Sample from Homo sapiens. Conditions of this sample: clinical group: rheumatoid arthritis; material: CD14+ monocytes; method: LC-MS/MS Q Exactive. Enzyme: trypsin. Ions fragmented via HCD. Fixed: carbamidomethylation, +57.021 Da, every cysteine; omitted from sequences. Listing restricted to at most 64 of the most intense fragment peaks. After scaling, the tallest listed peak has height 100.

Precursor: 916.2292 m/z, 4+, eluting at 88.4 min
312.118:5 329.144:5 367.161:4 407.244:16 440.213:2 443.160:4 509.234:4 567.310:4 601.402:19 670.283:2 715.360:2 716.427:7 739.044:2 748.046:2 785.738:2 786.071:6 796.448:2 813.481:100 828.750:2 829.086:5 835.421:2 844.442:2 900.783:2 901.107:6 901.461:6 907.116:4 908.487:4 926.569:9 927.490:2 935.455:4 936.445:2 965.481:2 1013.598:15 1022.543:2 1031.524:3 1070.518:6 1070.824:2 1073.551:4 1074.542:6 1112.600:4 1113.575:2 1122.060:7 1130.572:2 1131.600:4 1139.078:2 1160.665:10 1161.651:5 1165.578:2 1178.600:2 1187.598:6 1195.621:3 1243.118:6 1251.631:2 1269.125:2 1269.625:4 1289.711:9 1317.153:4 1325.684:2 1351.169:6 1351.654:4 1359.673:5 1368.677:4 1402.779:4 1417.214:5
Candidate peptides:
1. QAEMLDDLMEKRKEKLDSVIEFSIPDSLLIR, 0.90
Mods: none | Theoretical neutral mass: 3660.9107 Da | Intensity explained: 61% | Backbone bonds with an ion: 9 of 30 | Organism: Homo sapiens | Neutral mass: 3660.888 Da
Labelled peaks: 601.402 [y5] | 716.427 [y6] | 813.481 [y7] | 407.244 [y7²⁺] | 926.569 [y8] | 1013.598 [y9] | 1160.665 [y10] | 1289.711 [y11] | 1402.779 [y12] | 329.144 [b3] | 1130.572 [b19²⁺] | 1251.631 [b21²⁺] | 1368.677 [b23²⁺] | 796.448 [y7-NH3] | 312.118 [b3-NH3] | 443.160 [b4-NH3] | 670.283 [b6-H2O] | 1122.060 [b19-NH3²⁺] | 1178.600 [b20-NH3²⁺] | 1243.118 [b21-NH3²⁺] | 1359.673 [b23-H2O²⁺]